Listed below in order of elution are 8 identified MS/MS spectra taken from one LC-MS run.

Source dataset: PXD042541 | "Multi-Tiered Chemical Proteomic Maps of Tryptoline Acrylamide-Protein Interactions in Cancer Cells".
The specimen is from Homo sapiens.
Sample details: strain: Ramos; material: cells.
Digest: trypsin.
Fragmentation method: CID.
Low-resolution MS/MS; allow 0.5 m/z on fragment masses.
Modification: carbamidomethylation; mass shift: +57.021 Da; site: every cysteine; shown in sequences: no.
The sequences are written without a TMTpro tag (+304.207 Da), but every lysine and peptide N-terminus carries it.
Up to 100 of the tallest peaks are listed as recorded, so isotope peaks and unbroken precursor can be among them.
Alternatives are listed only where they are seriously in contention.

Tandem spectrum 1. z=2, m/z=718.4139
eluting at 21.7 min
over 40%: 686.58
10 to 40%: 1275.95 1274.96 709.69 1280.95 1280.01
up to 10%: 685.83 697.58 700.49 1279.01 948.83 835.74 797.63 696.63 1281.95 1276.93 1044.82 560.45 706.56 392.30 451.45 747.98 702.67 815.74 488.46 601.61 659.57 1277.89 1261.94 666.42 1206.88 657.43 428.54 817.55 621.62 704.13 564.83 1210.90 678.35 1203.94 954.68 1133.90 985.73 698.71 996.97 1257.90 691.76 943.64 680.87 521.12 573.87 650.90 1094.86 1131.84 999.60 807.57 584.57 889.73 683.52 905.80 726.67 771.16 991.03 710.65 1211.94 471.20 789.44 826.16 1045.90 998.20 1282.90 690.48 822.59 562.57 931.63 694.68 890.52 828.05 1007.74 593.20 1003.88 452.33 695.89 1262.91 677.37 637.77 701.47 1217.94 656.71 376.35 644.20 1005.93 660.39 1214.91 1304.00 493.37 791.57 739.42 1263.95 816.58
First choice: STQTILGQQR - very high, 99%
Modifications: only the fixed ones; Bond coverage: 6 of 9; Protein match: Genetic suppressor element 1 (GSE1, Q14687)
Ion assignments:
precursor-H2O^2+: 709.69
y_6-NH3: 697.58
b_6: 948.83
b_5: 835.74
y_7-H2O: 797.63
y_6-H2O: 696.63
y_9: 1044.82
y_7: 815.74
y_4: 488.46
y_5: 601.61
b_9: 1261.94
b_3: 621.62
b_8: 1133.90
y_6-NH3 M+1: 698.71
y_9 M+1: 1045.90
b_9 M+1: 1262.91
y_7 M+1: 816.58

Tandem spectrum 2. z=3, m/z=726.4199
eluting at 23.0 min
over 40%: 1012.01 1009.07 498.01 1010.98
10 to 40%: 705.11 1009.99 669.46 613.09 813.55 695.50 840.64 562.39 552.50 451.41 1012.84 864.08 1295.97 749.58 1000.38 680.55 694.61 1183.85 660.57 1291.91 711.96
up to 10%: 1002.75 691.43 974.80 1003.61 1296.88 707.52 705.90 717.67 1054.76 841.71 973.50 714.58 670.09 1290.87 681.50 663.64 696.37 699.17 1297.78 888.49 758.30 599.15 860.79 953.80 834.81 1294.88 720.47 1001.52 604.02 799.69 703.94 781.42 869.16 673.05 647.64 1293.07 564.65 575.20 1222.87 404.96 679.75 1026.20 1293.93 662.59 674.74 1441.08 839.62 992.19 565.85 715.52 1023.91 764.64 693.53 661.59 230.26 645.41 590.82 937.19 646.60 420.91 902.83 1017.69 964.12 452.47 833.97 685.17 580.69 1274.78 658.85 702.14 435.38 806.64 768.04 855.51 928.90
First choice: KAADETLCQTK - very high, 99%
Modifications: only the fixed ones; Bond coverage: 7 of 10; Protein match: DNA ligase 3 (LIG3, P49916)
Ion assignments:
b_4^2+: 498.01
b_7^2+: 669.46
b_6^2+: 613.09
b_9^2+: 813.55
y_4: 840.64
b_5^2+: 562.39
y_2: 552.50
y_1: 451.41
b_10^2+: 864.08
b_8^2+: 749.58
y_3: 680.55
y_7: 1183.85
b_7-H2O^2+: 660.57
y_10-H2O^2+: 711.96
y_6: 1054.76
y_4 M+1: 841.71
y_3 M+1: 681.50
y_1 M+1: 452.47

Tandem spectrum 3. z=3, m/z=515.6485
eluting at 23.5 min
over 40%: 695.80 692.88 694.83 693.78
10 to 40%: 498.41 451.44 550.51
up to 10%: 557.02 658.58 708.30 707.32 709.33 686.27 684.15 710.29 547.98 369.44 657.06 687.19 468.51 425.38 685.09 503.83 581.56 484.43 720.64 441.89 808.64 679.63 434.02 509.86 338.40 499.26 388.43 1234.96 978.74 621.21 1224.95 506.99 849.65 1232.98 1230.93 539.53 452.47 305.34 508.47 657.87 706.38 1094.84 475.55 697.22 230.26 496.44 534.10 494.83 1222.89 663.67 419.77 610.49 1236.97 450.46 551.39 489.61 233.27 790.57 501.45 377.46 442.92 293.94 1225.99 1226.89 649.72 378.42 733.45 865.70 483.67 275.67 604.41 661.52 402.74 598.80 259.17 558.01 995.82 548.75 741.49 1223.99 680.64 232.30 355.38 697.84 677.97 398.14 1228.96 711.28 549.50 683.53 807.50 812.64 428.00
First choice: YLREEVK - high, 90%
Modifications: only the fixed ones; Bond coverage: 6 of 6
Ion assignments:
b_5^2+: 498.41
y_1: 451.44
y_2: 550.51
b_6^2+: 547.98
b_3^2+: 369.44
b_1: 468.51
b_2: 581.56
b_3-NH3: 720.64
y_4: 808.64
y_3: 679.63
b_4^2+: 434.02
precursor-H2O^3+: 509.86
y_1 M+1: 452.47
y_2 M+1: 551.39
y_3 M+1: 680.64

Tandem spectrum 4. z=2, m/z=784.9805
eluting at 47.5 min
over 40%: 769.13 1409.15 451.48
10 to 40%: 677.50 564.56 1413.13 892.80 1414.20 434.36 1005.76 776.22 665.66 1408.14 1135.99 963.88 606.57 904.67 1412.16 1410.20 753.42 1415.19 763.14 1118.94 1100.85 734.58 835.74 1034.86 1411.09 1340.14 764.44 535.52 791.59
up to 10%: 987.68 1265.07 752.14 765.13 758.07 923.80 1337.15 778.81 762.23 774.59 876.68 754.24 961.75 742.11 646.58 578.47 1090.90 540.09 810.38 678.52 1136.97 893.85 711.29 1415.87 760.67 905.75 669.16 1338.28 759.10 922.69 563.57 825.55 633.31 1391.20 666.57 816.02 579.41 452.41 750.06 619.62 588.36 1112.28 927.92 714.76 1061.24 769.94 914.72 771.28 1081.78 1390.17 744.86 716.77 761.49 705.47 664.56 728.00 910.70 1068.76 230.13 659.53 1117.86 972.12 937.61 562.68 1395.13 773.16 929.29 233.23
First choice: ETAAGGLTLK - very high, 99%
Modifications: only the fixed ones; Bond coverage: 9 of 9; Protein match: Symplekin (SYMPK, Q92797)
Ion assignments:
y_1: 451.48
b_4: 677.50
y_2: 564.56
y_6: 892.80
b_1: 434.36
b_8: 1005.76
precursor-H2O^2+: 776.22
y_3: 665.66
y_9: 1135.99
y_7: 963.88
b_3: 606.57
b_7: 904.67
b_9 or y_9-NH3: 1118.94
b_9-H2O: 1100.85
b_5: 734.58
y_5: 835.74
y_8: 1034.86
b_2: 535.52
b_6: 791.59
b_8-H2O: 987.68
y_4: 778.81
a_7: 876.68
a_3: 578.47
b_4 M+1: 678.52
y_9 M+1: 1136.97
y_6 M+1: 893.85
y_4-H2O: 760.67
b_7 M+1: 905.75
y_3 M+1: 666.57
y_1 M+1: 452.41
b_4-H2O: 659.53
y_9-H2O: 1117.86

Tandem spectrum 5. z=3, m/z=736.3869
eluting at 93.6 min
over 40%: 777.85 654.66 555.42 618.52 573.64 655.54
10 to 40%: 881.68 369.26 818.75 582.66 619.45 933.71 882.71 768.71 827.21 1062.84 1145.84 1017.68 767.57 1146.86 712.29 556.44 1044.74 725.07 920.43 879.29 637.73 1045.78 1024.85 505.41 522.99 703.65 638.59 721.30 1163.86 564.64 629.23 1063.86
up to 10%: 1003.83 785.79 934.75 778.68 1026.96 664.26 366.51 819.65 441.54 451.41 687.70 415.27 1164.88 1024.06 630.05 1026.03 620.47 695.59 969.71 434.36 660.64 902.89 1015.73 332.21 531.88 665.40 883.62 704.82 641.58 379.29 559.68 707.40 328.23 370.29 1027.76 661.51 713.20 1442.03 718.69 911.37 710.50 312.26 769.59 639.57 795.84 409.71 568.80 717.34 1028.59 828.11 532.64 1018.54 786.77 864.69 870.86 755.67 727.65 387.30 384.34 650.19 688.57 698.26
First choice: EALISDETYNIVWGHR - very high, 99%
Modifications: only the fixed ones; Bond coverage: 13 of 15; Protein match: DGAT1/2-independent enzyme synthesizing storage lipids (TMEM68, Q96MH6)
Ion assignments:
b_11^2+: 777.85
y_5: 654.66
y_4: 555.42
b_3: 618.52
y_9^2+: 573.64
y_7: 881.68
y_3: 369.26
b_5: 818.75
b_8^2+: 582.66
b_3 M+1: 619.45
b_6: 933.71
y_7 M+1: 882.71
b_11-H2O^2+: 768.71
b_12^2+: 827.21
b_7: 1062.84
y_9: 1145.84
y_6: 767.57
b_10-H2O^2+: 712.29
y_4 M+1: 556.44
y_8: 1044.74
b_13^2+: 920.43
y_8 M+1: 1045.78
b_2: 505.41
y_8^2+: 522.99
a_4: 703.65
b_10^2+: 721.30
b_8: 1163.86
y_9-H2O^2+: 564.64
y_10-H2O^2+: 629.23
b_7 M+1: 1063.86
b_6 M+1: 934.75
b_9^2+: 664.26
b_4^2+: 366.51
b_5 M+1: 819.65
b_8 M+1: 1164.88
y_11^2+: 695.59
b_1: 434.36
y_3 M+1: 370.29

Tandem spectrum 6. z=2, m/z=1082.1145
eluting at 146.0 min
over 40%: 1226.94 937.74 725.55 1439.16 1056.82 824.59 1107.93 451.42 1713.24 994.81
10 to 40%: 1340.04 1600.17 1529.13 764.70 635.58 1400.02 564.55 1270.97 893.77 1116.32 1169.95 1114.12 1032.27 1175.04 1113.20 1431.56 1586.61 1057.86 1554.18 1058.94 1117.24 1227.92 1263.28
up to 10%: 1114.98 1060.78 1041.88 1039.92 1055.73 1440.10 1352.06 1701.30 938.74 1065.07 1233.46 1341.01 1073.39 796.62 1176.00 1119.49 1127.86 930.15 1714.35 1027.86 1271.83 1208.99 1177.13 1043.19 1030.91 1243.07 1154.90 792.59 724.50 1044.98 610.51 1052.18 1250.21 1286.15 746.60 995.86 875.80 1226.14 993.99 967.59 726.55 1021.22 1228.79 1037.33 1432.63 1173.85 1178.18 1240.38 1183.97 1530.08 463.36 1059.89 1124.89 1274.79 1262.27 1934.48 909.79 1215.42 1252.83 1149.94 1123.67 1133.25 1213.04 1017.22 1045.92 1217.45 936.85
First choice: GTFDVIGLYEEAIK - very high, 99%
Modifications: only the fixed ones; Bond coverage: 12 of 13; Protein match: Cytoskeleton-associated protein 2-like (CKAP2L, Q8IYA6)
Ion assignments:
y_8: 1226.94
b_6: 937.74
b_4: 725.55
y_10: 1439.16
y_6: 1056.82
b_5: 824.59
b_8: 1107.93
y_1: 451.42
b_13: 1713.24
b_7: 994.81
y_9: 1340.04
b_12: 1600.17
b_11: 1529.13
y_4: 764.70
y_3: 635.58
b_10: 1400.02
y_2: 564.55
b_9: 1270.97
y_5: 893.77
y_7: 1169.95
y_6 M+1: 1057.86
y_11: 1554.18
y_8 M+1: 1227.92
y_10 M+1: 1440.10
y_12: 1701.30
b_6 M+1: 938.74
y_9 M+1: 1341.01
precursor-H2O^2+: 1073.39
a_5: 796.62
b_13 M+1: 1714.35
b_9 M+1: 1271.83
y_8-H2O: 1208.99
b_3: 610.51
b_7 M+1: 995.86
y_5-H2O: 875.80
b_4 M+1: 726.55
b_11 M+1: 1530.08
a_6: 909.79

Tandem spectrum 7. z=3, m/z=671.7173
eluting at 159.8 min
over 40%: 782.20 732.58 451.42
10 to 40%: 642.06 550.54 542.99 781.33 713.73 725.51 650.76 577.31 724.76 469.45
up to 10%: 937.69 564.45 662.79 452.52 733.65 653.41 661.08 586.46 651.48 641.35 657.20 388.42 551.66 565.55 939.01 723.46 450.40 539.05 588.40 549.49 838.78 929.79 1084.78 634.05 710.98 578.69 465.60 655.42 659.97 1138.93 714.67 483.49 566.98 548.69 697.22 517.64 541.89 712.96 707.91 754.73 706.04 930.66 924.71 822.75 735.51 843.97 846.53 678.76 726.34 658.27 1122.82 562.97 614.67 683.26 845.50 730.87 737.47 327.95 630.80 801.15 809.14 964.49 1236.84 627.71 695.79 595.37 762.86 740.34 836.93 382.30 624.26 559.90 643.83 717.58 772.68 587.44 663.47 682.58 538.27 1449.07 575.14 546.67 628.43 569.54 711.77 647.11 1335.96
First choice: LYWAVFSEYVK - very high, 99%
Modifications: only the fixed ones; Bond coverage: 7 of 10; Protein match: Dihydroxyacetone phosphate acyltransferase (GNPAT, O15228)
Ion assignments:
b_10^2+: 782.20
b_9^2+: 732.58
y_1: 451.42
b_8-H2O^2+: 642.06
y_2: 550.54
b_6^2+: 542.99
y_3: 713.73
b_8^2+: 650.76
b_7-H2O^2+: 577.31
b_5^2+: 469.45
b_5: 937.69
b_2-NH3: 564.45
y_1 M+1: 452.52
b_7^2+: 586.46
y_2 M+1: 551.66
b_2-NH3 M+1: 565.55
y_6^2+: 539.05
y_7^2+: 588.40
b_4: 838.78
y_5: 929.79
b_6: 1084.78
y_5^2+: 465.60
y_3 M+1: 714.67
y_5 M+1: 930.66

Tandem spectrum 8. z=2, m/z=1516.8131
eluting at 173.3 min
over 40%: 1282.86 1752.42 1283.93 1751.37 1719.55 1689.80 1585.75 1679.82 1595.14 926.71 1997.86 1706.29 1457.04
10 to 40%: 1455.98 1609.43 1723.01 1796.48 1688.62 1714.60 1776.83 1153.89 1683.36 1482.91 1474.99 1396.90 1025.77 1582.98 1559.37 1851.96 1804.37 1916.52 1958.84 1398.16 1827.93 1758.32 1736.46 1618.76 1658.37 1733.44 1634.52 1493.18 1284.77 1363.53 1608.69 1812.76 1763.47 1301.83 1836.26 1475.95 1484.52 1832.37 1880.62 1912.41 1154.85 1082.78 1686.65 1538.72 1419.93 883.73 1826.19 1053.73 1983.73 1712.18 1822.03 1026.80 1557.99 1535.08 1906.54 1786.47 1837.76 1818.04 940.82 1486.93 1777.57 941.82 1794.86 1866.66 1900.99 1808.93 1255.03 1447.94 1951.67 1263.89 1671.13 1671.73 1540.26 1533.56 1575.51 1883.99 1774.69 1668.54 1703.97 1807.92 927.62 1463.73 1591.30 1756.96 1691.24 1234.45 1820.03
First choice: VFMEDVGAEPGSILTELGGFEVK - high, 90%
Modifications: only the fixed ones; Bond coverage: 9 of 22; Protein match: E3 ubiquitin-protein ligase UBR5 (UBR5, O95071)
Ion assignments:
b_9: 1282.86
y_14 M+1: 1752.42
y_14: 1751.37
b_5: 926.71
b_8: 1153.89
y_10: 1396.90
b_6: 1025.77
b_8 M+1: 1154.85
b_7: 1082.78
y_5: 883.73
y_7: 1053.73
b_6 M+1: 1026.80
y_6: 940.82
b_5 M+1: 927.62